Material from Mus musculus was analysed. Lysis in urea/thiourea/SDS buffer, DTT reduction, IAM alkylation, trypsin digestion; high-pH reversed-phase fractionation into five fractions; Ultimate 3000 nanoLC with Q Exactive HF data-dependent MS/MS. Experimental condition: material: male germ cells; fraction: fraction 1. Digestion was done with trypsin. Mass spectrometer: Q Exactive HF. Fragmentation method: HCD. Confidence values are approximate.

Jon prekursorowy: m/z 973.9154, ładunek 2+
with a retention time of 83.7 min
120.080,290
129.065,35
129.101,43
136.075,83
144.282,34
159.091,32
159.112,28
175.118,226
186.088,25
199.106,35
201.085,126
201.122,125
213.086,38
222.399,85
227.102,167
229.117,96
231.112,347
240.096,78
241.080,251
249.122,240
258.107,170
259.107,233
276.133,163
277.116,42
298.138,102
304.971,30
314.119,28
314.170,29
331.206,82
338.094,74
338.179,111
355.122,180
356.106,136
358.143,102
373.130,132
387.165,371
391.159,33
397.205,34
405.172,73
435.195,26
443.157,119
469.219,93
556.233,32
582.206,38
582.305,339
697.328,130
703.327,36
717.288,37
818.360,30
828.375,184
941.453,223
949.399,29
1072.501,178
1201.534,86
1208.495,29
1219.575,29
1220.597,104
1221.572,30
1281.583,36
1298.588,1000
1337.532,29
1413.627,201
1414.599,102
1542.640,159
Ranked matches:
- EFQEDPEMLMDLMYR - 0.99
Intensity explained: 72%
Precursor neutral mass: 1945.816 Da
Stretches of unproven order: E1-F2
Peak assignments: immonium F 120.080, immonium Y 136.075, y1 175.118, PE-CO internal 199.106, DL-CO internal 201.122, DP internal 213.086, PE internal 227.102, DL internal 229.117, QE-H2O internal 240.096, a2 249.122, QE internal 258.107, b2-H2O 259.107, FQ internal 276.133, b2 277.116, y2 338.179, QED-H2O internal 355.122, PEM internal 358.143, QED internal 373.130, b3-H2O 387.165, b3 405.172, y3 469.219, y4 582.305, y5 697.328, PEMLMD internal 717.288, y6 828.375, y7 941.453, y8 1072.501, y9 1201.534, y10 1298.588, y11 1413.627, y12 1542.640